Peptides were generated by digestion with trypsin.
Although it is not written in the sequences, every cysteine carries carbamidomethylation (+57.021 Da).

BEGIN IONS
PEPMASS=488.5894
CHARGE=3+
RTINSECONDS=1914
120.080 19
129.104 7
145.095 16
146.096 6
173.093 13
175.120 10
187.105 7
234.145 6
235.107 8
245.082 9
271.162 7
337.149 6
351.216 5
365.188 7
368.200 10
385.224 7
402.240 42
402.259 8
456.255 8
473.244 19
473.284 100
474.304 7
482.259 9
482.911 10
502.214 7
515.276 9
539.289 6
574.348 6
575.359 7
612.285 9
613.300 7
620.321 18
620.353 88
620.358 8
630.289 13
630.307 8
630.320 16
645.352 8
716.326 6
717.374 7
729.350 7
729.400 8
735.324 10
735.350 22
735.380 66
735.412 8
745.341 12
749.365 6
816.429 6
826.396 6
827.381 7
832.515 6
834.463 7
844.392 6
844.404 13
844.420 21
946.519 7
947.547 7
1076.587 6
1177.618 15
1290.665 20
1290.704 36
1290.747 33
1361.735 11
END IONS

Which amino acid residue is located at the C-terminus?
Arginine [R].

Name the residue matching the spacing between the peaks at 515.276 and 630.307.
For a gap of 115.031, the match is aspartate (D), with residue mass 115.027.

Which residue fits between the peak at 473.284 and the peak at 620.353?
Between the peaks lies a gap of 147.069, matching phenylalanine (F), for which the residue mass is 147.068.

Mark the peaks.
175.120 = y(1) | 402.240 = y(3) | 473.284 = y(4) | 620.353 = y(5) | 735.380 = y(6) | 834.463 = y(7) | 129.104 = b(2)++ | 515.276 = b(4) | 630.307 = b(5) | 365.188 = b(6)++ | 844.404 = b(7) | 385.224 = y(3)-NH3 | 456.255 = y(4)-NH3 | 717.374 = y(6)-H2O | 816.429 = y(7)-H2O | 826.396 = b(7)-H2O | 827.381 = b(7)-NH3 | 482.911 = parent-NH3+++ | 502.214 = KEED internal | 120.080 = immonium F

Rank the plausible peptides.
KKEEDVDFANLR (prob. 99%)